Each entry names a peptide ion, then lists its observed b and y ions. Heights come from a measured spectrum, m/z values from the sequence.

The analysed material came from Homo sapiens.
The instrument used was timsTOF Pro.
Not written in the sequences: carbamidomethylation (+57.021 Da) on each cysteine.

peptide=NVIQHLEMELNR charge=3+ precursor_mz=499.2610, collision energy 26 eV
MZ 691.366 | relInt 999 | annotation y11++
MZ 791.372 | relInt 520 | annotation y6
MZ 641.832 | relInt 475 | annotation y10++
MZ 402.246 | relInt 434 | annotation y3
MZ 662.329 | relInt 434 | annotation y5
MZ 521.261 | relInt 319 | annotation y8++
MZ 661.332 | relInt 254 | annotation b11++
MZ 531.289 | relInt 217 | annotation y4
MZ 1041.515 | relInt 213 | annotation y8
MZ 904.456 | relInt 197 | annotation y7

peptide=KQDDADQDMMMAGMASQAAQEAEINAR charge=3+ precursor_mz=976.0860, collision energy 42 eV
MZ 473.283 | relInt 999 | annotation y4
MZ 801.337 | relInt 955 | annotation b7
MZ 679.837 | relInt 890 | annotation y13++
MZ 524.206 | relInt 729 | annotation b9++
MZ 1047.405 | relInt 656 | annotation b9
MZ 372.188 | relInt 649 | annotation b3
MZ 1178.445 | relInt 642 | annotation b10
MZ 719.276 | relInt 635 | annotation b13++
MZ 998.897 | relInt 627 | annotation b19++
MZ 773.868 | relInt 591 | annotation y15++
MZ 916.364 | relInt 591 | annotation b8
MZ 673.363 | relInt 525 | annotation y6
MZ 930.464 | relInt 503 | annotation y8
MZ 1072.538 | relInt 503 | annotation y10
MZ 1287.629 | relInt 503 | annotation y12
MZ 1639.622 | relInt 503 | annotation b15
MZ 802.405 | relInt 489 | annotation y7
MZ 360.199 | relInt 460 | annotation y3
MZ 1358.666 | relInt 416 | annotation y13
MZ 602.326 | relInt 387 | annotation y5
MZ 1380.523 | relInt 357 | annotation b12
MZ 1001.501 | relInt 314 | annotation y9
MZ 1309.486 | relInt 241 | annotation b11

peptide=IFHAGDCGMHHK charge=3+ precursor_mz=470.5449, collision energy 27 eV
MZ 609.293 | relInt 999 | annotation y5
MZ 398.219 | relInt 990 | annotation b3
MZ 506.708 | relInt 973 | annotation y9++
MZ 552.271 | relInt 868 | annotation y4
MZ 471.189 | relInt 841 | annotation y8++
MZ 575.237 | relInt 727 | annotation y10++
MZ 769.323 | relInt 666 | annotation y6
MZ 989.397 | relInt 648 | annotation b9
MZ 421.231 | relInt 631 | annotation y3
MZ 641.304 | relInt 605 | annotation b6
MZ 1012.409 | relInt 500 | annotation y9
MZ 884.350 | relInt 473 | annotation y7
MZ 941.372 | relInt 403 | annotation y8

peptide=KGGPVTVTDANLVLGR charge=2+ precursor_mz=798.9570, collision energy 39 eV
MZ 1158.648 | relInt 999 | annotation y11
MZ 958.532 | relInt 970 | annotation y9
MZ 742.457 | relInt 698 | annotation y7
MZ 857.484 | relInt 617 | annotation y8
MZ 439.266 | relInt 580 | annotation b5
MZ 540.314 | relInt 580 | annotation b6
MZ 926.494 | relInt 580 | annotation b10
MZ 855.457 | relInt 507 | annotation b9
MZ 1057.600 | relInt 463 | annotation y10
MZ 1153.621 | relInt 367 | annotation b12
MZ 1252.690 | relInt 81 | annotation b13